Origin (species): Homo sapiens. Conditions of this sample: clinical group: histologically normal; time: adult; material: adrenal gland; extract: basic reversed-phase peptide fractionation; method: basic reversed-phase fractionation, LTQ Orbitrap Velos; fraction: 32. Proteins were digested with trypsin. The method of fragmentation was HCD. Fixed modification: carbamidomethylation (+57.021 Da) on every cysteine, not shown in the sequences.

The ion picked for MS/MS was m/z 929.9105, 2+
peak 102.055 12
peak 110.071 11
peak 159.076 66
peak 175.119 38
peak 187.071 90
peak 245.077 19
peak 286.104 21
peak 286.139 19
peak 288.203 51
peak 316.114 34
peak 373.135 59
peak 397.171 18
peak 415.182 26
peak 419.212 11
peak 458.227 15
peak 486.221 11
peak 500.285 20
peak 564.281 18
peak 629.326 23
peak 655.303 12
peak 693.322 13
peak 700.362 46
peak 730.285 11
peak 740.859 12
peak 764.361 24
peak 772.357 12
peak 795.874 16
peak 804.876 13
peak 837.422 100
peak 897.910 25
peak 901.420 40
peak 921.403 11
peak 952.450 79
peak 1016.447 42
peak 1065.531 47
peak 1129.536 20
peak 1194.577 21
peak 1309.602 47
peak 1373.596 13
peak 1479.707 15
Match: DAEGLDEIDHAEM(+15.99)ELR
Conf.: 0.99
PTMs: oxidation on M13
Molecular formula: C75H119N21O32S
Cleavages seen: 12 of 15
Protein's organism: Homo sapiens
Measured neutral mass: 1857.806 Da
Fragment ions:
175.119  y1 +R
288.203  y2 +L
564.281  y4 +M(+15.99)E
693.322  y5 +E
764.361  y6 +A
901.420  y7 +H
1016.447  y8 +D
1129.536  y9 +I
1373.596  y11 +DE
772.357  y13++ +GL
187.071  b2 +DA
316.114  b3 +E
373.135  b4 +G
486.221  b5 +L
730.285  b7 +DE
500.285  y4-CH4SO
629.326  y5-CH4SO
700.362  y6-CH4SO
837.422  y7-CH4SO
952.450  y8-CH4SO
1065.531  y9-CH4SO
1194.577  y10-CH4SO
1309.602  y11-CH4SO
1479.707  y13-CH4SO
159.076  a2
458.227  a5
897.910  p-CH4SO++
921.403  p-NH3++
245.077  internal DE
286.139  internal GLD
415.182  internal EGLD
102.055  immonium E
110.071  immonium H